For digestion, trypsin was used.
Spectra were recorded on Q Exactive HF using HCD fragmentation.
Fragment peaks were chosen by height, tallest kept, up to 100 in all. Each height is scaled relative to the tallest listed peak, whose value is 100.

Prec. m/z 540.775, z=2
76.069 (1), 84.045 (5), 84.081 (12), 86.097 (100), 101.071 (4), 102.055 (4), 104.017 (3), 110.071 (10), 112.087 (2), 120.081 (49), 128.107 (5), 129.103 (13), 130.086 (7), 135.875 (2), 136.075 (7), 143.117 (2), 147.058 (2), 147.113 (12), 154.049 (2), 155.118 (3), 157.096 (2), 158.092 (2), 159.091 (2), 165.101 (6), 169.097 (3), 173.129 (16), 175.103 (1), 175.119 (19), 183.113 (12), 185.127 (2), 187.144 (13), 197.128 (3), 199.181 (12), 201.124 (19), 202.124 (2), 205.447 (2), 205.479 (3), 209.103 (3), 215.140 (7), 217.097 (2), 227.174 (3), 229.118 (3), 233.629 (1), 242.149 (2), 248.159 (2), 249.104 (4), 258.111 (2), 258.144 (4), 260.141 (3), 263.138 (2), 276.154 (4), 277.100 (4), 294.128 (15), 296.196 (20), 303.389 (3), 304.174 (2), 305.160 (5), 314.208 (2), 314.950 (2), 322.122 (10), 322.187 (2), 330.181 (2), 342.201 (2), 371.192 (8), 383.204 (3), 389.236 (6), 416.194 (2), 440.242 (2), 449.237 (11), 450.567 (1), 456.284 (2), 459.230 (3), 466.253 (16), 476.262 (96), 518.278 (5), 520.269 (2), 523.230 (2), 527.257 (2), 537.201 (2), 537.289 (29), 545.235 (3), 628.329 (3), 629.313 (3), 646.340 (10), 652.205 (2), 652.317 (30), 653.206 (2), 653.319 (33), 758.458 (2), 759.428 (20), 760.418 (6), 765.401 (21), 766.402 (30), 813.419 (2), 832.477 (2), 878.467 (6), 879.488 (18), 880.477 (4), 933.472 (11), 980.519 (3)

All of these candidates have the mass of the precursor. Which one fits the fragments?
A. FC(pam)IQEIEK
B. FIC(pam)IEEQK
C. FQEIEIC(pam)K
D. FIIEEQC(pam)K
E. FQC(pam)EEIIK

Answer: A, FC(pam)IQEIEK. Matches among the b and y ions: 8 for A, 3 for B, 2 for C, 2 for D and 2 for E.

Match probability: 0.99
Interpreted peaks: 147.11 [y1] | 276.15 [y2] | 389.24 [y3] | 518.28 [y4] | 646.34 [y5] | 759.43 [y6] | 933.47 [y7] | 322.12 [b2] | 129.10 [y1-H2O] | 130.09 [y1-NH3] | 258.14 [y2-H2O] | 628.33 [y5-H2O] | 629.31 [y5-NH3] | 294.13 [a2] | 371.19 [internal-IQE] | 416.19 [internal-C(pam)IQ] | 545.24 [internal-C(pam)IQE] | 84.05 [immonium E-H2O] | 84.08 [immonium K-NH3] | 86.10 [immonium L/I] | 101.07 [immonium Q] | 102.06 [immonium E] | 120.08 [immonium F]